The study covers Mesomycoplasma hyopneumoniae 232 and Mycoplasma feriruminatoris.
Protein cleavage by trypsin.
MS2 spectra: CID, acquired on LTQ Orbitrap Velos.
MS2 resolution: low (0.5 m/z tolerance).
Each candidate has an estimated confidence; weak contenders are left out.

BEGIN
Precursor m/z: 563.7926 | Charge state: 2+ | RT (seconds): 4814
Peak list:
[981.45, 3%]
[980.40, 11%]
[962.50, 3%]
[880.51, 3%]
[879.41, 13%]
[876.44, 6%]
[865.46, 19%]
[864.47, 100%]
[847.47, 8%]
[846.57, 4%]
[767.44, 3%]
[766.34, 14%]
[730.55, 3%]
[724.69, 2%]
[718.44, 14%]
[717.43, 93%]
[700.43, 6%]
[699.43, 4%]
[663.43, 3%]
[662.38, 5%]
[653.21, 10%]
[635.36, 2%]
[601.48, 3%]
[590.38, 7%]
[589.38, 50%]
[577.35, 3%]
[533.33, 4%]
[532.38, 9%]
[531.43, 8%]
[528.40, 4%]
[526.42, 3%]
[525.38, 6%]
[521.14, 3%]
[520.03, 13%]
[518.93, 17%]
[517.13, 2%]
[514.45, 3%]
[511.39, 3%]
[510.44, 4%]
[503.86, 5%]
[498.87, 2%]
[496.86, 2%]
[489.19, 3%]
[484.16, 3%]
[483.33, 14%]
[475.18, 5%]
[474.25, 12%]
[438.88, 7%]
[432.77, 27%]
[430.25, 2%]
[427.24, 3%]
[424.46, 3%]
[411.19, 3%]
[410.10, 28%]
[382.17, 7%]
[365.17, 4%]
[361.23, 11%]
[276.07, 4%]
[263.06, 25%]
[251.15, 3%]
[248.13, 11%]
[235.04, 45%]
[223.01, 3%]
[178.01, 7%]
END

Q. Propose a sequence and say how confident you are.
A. DFFNEILTK
P(correct): 99%

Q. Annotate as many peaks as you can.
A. y7 at 864.47; y6 at 717.43; a2 at 235.04; b3 at 410.10; y7^2+ at 432.77; b2 at 263.06; y7 isotope at 865.46; b6 at 766.34; y6 isotope at 718.44; b7 at 879.41; y4 at 474.25; y3 at 361.23; b8 at 980.40; y2 at 248.13; b5 at 653.21; y7-NH3 at 847.47; a3 at 382.17; y6-NH3 at 700.43; y4 isotope at 475.18; y6-H2O at 699.43; b8-H2O at 962.50; b7 isotope at 880.51; b6 isotope at 767.44; b8 isotope at 981.45; b3 isotope at 411.19

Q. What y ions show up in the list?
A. y2, y3, y4, y6 and y7.

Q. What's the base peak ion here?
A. The signal at m/z 864.47 is annotated y7: the last 7 residues (FNEILTK), charge 1+.

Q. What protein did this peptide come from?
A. Ribonuclease R (rnr, Q602B2, Mesomycoplasma hyopneumoniae), residues 572 to 580.

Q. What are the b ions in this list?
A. b2, b3, b5, b6, b7 and b8.